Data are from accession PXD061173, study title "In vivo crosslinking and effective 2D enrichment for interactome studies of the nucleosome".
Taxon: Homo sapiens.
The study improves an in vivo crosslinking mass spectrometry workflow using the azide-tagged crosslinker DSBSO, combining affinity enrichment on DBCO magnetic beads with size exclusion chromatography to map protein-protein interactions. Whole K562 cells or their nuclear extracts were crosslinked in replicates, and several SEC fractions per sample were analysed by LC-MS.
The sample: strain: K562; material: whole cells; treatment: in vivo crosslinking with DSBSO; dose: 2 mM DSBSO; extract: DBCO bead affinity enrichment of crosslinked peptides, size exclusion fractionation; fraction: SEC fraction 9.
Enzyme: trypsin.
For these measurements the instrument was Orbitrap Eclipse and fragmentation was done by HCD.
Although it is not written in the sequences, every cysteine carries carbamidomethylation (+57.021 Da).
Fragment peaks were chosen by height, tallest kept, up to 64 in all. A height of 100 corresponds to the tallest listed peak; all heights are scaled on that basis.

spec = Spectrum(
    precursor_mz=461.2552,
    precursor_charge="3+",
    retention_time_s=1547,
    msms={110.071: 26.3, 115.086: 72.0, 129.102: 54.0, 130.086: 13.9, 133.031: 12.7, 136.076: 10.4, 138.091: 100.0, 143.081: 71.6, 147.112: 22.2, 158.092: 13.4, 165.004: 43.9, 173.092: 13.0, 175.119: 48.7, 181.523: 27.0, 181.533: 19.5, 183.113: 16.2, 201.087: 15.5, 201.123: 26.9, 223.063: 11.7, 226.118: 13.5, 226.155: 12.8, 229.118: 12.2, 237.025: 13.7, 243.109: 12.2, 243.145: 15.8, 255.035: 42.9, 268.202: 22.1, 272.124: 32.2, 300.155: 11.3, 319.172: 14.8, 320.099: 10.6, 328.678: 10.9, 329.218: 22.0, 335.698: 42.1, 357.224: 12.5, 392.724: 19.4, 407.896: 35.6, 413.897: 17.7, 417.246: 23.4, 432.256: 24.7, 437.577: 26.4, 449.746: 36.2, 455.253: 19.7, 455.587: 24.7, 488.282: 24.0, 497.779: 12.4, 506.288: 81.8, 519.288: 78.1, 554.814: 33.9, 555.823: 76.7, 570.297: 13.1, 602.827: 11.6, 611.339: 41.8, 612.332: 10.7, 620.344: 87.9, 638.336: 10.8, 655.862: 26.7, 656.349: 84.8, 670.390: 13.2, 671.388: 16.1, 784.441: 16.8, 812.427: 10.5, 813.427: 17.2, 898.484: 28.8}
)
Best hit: AAEVLNKHSLSGR (0.99)
Modifications: none | Calculated mass: 1380.7474 Da | Error: -2.6 ppm | Share of listed intensity explained: 60% | Bond coverage: 11 of 12 | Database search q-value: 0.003 | Protein: Heterogeneous nuclear ribonucleoprotein M (HNRNPM, P52272) | Protein's organism: Homo sapiens
Peak annotations: 620.344 is y11^2, 656.349 is y6, 506.288 is y9^2, 519.288 is y5, 555.823 is y10^2, 115.086 is a2, 143.081 is b2, 175.119 is y1, 611.339 is y11-18^2, 449.746 is y8^2, 272.124 is b3, 898.484 is y8, 201.123 is internal-SL, 655.862 is y12^2, 437.577 is y12^3, 110.071 is immonium H, 455.587 is prec-18^3 isotope, 432.256 is y4, 455.253 is prec-18^3, 392.724 is y7^2, 413.897 is y11^3, 784.441 is y7, 183.113 is internal-SL-18, 243.145 is internal-NK, 201.087 is internal-AE, 319.172 is y3, 158.092 is y1-17, 173.092 is internal-AE-28, 497.779 is y9-17^2, 229.118 is internal-EV, 300.155 is internal-AEV, 328.678 is y6^2, 638.336 is y6-18